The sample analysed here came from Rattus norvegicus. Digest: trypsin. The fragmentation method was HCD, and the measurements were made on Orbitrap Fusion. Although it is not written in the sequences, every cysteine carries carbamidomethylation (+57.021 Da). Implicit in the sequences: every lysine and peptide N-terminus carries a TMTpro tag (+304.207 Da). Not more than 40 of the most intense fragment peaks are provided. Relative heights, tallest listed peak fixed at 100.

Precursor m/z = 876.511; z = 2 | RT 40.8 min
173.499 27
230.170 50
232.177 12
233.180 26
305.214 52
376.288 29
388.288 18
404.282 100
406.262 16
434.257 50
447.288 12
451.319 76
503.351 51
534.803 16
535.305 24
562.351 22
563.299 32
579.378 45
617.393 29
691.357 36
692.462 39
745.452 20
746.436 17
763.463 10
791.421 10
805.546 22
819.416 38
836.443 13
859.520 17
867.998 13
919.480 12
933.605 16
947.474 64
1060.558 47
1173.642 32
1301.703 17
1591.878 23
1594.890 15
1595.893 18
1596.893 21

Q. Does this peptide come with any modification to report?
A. No.

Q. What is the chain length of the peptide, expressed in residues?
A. Residue count: 9.

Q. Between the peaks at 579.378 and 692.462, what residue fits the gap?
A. Gap of 113.084 observed, consistent with residue mass 113.084 for leucine or isoleucine (L/I).

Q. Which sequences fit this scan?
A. {"EEQQQLLQK": 0.99}

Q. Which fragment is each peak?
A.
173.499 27 ?
230.170 50 ?
232.177 12 ?
233.180 26 ?
305.214 52 cleaved tag
376.288 29 ?
388.288 18 ?
404.282 100 ?
406.262 16 a1
434.257 50 b1
447.288 12 ?
451.319 76 y1
503.351 51 ?
534.803 16 ?
535.305 24 a2
562.351 22 y2-NH3
563.299 32 b2
579.378 45 y2
617.393 29 ?
691.357 36 b3
692.462 39 y3
745.452 20 ?
746.436 17 ?
763.463 10 ?
791.421 10 a4
805.546 22 y4
819.416 38 b4
836.443 13 ?
859.520 17 ?
867.998 13 prec-NH3^2
919.480 12 a5
933.605 16 y5
947.474 64 b5
1060.558 47 b6
1173.642 32 b7
1301.703 17 b8
1591.878 23 ?
1594.890 15 ?
1595.893 18 ?
1596.893 21 ?

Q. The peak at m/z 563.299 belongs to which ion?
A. It is b2 at m/z 563.299: the first 2 residues (EE), charge 1+.